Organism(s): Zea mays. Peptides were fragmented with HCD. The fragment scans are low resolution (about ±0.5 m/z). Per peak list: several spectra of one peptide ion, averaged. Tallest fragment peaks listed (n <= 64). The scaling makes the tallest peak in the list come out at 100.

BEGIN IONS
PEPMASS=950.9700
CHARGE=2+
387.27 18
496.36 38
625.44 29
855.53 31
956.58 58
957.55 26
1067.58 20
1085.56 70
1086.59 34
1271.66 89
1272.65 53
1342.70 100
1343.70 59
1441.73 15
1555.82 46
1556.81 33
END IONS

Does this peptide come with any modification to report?
No reportable modification.

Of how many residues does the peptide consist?
It contains 17 residues.

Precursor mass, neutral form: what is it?
Taking the proton mass 1.00728 off the m/z and then multiplying by 2 gives 1899.925 Da.

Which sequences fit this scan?
VFVGGVAWETTEETFTK - 99%

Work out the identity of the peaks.
1342.70 = y11+, 1271.66 = y10+, 1085.56 = y9+, 1343.70 = y11+ iso1, 956.58 = y8+, 1272.65 = y10+ iso1, 1555.82 = y14+, 496.36 = y4+, 1086.59 = y9+ iso1, 1556.81 = y14+ iso1, 855.53 = y7+, 625.44 = y5+, 957.55 = y8+ iso1, 1067.58 = y9-H2O+, 1441.73 = y12+

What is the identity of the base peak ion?
The peak at m/z 1342.70 is the ion y11+, which here means the last 11 residues (AWETTEETFTK), charge 1+.